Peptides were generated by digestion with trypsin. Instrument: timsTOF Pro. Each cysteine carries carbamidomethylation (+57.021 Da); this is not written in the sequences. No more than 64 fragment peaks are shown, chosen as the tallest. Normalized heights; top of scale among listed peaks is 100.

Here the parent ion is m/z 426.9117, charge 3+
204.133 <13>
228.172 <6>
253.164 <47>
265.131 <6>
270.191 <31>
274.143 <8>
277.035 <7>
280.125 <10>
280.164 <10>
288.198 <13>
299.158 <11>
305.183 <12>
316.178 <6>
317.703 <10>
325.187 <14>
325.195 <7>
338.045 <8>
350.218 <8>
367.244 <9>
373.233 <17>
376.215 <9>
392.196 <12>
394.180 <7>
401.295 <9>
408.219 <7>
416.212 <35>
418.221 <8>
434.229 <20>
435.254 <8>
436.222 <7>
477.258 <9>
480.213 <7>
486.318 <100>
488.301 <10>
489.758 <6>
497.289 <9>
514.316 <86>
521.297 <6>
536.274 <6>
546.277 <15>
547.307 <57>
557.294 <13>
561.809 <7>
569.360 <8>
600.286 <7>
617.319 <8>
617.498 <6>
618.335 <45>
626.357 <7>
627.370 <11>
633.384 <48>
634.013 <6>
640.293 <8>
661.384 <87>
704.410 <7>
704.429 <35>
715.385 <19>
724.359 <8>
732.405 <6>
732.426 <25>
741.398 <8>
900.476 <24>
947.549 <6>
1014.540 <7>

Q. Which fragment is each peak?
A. y2 204.13; b2-17 253.16; b2 270.19; y3 305.18; b3-17 350.22; b3 367.24; internal PFF 392.20; y4-18 416.21; y4 434.23; a4 486.32; b4-17 497.29; b4 514.32; y5 547.31; y6 618.34; a5 633.38; b5 661.38; a6 704.43; b6-17 715.39; b6 732.43

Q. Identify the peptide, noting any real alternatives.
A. {"LRPFFALETGK": 0.99}

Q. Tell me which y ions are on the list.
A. y2, y3, y4, y5 and y6.

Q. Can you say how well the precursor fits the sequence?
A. Calculation gives m/z 426.9117, hence an error of 0.0 ppm.